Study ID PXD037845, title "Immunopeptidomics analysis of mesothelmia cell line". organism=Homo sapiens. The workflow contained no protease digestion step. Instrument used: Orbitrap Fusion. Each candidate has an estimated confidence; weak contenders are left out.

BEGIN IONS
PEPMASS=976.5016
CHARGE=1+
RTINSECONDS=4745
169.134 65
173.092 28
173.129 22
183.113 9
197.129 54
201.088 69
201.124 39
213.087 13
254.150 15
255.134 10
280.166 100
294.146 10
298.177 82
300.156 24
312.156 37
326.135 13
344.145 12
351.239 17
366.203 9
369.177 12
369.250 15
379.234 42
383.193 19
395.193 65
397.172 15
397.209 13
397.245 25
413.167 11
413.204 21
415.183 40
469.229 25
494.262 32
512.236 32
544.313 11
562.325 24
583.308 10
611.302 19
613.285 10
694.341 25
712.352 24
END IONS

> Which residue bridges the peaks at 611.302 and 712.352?
Gap: 101.050 | Match: threonine (T) | Residue mass: 101.048

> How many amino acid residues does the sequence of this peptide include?
It contains 9 residues.

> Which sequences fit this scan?
AEVDPVTVF - very high, 99%

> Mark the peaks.
173.092 is a2, 201.088 is b2, 280.166 is int. PVT-H2O, 298.177 is int. PVT, 300.156 is b3, 312.156 is int. VDP, 326.135 is int. EVD-H2O, 344.145 is int. EVD, 366.203 is y3, 397.172 is b4-H2O, 397.245 is int. PVTV, 413.204 is int. DPVT, 415.183 is b4, 512.236 is b5, 544.313 is y5-H2O, 562.325 is y5, 583.308 is a6, 611.302 is b6, 694.341 is b7-H2O, 712.352 is b7

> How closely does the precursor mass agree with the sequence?
Calculated m/z: 976.4986; error: +3.1 ppm.

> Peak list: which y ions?
y3 and y5.

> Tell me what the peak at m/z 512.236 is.
The peak at m/z 512.236 belongs to b5, i.e. the first 5 residues (AEVDP), charge 1+.